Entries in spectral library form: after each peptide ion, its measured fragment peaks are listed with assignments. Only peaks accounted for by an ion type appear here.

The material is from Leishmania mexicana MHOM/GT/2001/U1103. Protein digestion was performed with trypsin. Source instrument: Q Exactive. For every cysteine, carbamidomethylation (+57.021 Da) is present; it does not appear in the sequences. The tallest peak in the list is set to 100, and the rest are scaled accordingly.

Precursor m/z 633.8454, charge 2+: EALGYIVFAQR
136.076 [100] imm Y
620.353 [85] y5
733.437 [82] y6
953.521 [81] y8
201.087 [66] b2
120.081 [54] imm F
175.119 [53] y1
173.092 [52] a2
521.284 [47] y4
296.161 [29] b3-H2O
353.182 [28] b4-H2O
896.503 [25] y7
183.077 [25] b2-H2O
102.056 [23] a1
334.176 [18] int LGY
374.214 [17] y3
193.097 [17] int GY-CO
171.113 [11] int LG
185.129 [9] int AL
1066.599 [9] y9
249.160 [9] int YI-CO
157.133 [8] int AL-CO
221.092 [8] int GY
286.149 [7] y2-NH3
357.189 [5] y3-NH3
101.072 [5] imm Q
516.247 [4] b5-H2O
277.155 [2] int YI
504.258 [2] y4-NH3
242.151 [2] int ALG
158.092 [2] y1-NH3
Est. probability: 99%

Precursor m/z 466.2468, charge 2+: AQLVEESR
86.097 [100] imm L/I
200.103 [90] b2
732.387 [71] y6
175.119 [52] y1
183.077 [48] b2-NH3
619.303 [48] y5
72.082 [46] imm V
262.151 [36] y2
520.236 [31] y4
84.045 [20] imm E-H2O
391.193 [11] y3
102.056 [9] imm E
101.071 [6] imm Q
245.124 [6] y2-NH3
843.424 [6] y7-NH3
158.093 [6] y1-NH3
313.187 [6] b3
112.087 [5] imm R-NH3
172.108 [3] a2
Est. probability: 99%

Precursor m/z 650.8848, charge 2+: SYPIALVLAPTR
183.149 [100] int PI-CO
840.528 [100] y8
223.108 [68] a2
282.181 [61] int PIA
557.340 [60] y5
656.408 [53] y6
211.144 [47] int PI
769.495 [44] y7
444.256 [37] y4
1050.666 [37] y10
136.076 [26] imm Y
175.120 [24] y1
356.193 [21] y3-NH3
395.265 [21] int PIAL
953.617 [21] y9
373.221 [13] y3
251.100 [7] b2
185.129 [5] int IA
494.335 [4] int PIALV
427.225 [2] y4-NH3
Est. probability: 99%